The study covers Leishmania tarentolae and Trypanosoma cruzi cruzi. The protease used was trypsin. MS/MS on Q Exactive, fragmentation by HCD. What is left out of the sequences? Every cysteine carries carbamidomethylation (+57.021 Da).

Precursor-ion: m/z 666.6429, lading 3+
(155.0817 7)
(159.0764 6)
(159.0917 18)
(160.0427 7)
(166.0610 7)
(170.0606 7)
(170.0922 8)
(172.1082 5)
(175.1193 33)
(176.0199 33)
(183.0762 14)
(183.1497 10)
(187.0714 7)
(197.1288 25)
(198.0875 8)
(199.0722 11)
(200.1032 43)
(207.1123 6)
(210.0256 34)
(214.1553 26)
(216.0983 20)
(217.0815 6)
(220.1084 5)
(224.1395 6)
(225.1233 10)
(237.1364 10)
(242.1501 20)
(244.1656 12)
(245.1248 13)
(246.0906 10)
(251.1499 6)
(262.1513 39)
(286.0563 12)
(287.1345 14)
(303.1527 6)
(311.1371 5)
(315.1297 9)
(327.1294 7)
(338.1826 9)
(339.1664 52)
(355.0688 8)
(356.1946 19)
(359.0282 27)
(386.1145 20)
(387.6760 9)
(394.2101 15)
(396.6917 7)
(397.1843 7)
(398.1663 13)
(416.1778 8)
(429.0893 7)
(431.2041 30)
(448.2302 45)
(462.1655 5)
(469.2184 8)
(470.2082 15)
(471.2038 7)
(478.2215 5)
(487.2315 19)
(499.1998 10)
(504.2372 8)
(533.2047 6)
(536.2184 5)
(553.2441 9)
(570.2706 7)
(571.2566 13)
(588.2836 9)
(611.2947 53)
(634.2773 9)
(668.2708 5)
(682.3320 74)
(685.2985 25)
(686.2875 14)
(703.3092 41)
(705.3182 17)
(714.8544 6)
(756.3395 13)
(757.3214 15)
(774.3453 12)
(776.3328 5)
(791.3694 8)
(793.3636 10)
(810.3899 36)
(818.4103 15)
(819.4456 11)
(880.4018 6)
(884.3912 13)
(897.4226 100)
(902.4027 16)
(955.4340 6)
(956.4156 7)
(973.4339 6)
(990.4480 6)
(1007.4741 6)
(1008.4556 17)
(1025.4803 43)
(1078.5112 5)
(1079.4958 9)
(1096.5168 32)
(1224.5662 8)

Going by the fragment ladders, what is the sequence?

In neutral form, the 3+ precursor at m/z 666.6429 has a mass of 1996.907 Da.

y series, C-terminal end first, starting from the mass of water plus a proton (19.018):
y1 175.1193: +156.1015 = R
y2 262.1513: +87.0320 = S
y3 448.2302: +186.0789 = W
y4 611.2947: +163.0645 = Y
y5 682.3320: +71.0373 = A
y6 810.3899: +128.0579 = Q
y7 897.4226: +87.0327 = S
y8 1025.4803: +128.0577 = Q
y9 1096.5168: +71.0365 = A
y10 1224.5662: +128.0494 = Q
From the final y ion to the whole peptide (MH+): 773.35 = residues not identified by this step

The b series goes from the N-terminus, and its starting value is a proton (1.007):
b2 242.1501: +241.1428 = a gap that could be L/I + Q
b3 356.1946: +114.0445 = N
b4 487.2315: +131.0369 = M
b5 588.2836: +101.0521 = T
b6 703.3092: +115.0256 = D
b7 774.3453: +71.0361 = A
b8 902.4027: +128.0574 = Q
b9 973.4339: +71.0312 = A

These steps get as far as [gap 241.1428]NMTDAQAQSQAYWSR, leaving the gaps open.

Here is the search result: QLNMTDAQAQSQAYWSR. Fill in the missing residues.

241.1428 = QL (calculated 241.143)
Total: 1996.906 Da calculated, 1996.907 Da from the precursor.

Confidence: very high, 99%
Fragment assignments: 175.1193 is y1; 262.1513 is y2; 448.2302 is y3; 611.2947 is y4; 682.3320 is y5; 810.3899 is y6; 897.4226 is y7; 1025.4803 is y8; 1096.5168 is y9; 1224.5662 is y10; 242.1501 is b2; 356.1946 is b3; 487.2315 is b4; 588.2836 is b5; 703.3092 is b6; 774.3453 is b7; 902.4027 is b8; 973.4339 is b9; 245.1248 is y2-NH3; 431.2041 is y3-NH3; 793.3636 is y6-NH3; 396.6917 is y6-H2O(2+); 397.1843 is y6-NH3(2+); 880.4018 is y7-NH3; 1007.4741 is y8-H2O; 1008.4556 is y8-NH3; 504.2372 is y8-H2O(2+); 1078.5112 is y9-H2O; 1079.4958 is y9-NH3; 224.1395 is b2-H2O; 225.1233 is b2-NH3; 338.1826 is b3-H2O; 339.1664 is b3-NH3; 469.2184 is b4-H2O; 470.2082 is b4-NH3; 570.2706 is b5-H2O; 571.2566 is b5-NH3; 685.2985 is b6-H2O; 686.2875 is b6-NH3; 757.3214 is b7-NH3; 884.3912 is b8-H2O; 955.4340 is b9-H2O; 956.4156 is b9-NH3; 214.1553 is a2; 159.0764 is DA-CO internal; 172.1082 is AQ-CO internal; 187.0714 is DA internal; 198.0875 is QS-H2O internal; 199.0722 is TD-H2O internal; 200.1032 is AQ internal; 216.0983 is QS internal; 217.0815 is TD internal; 246.0906 is NM internal; 287.1345 is AQS internal; 315.1297 is DAQ internal; 416.1778 is TDAQ internal; 462.1655 is NMTD internal; 159.0917 is imm(W)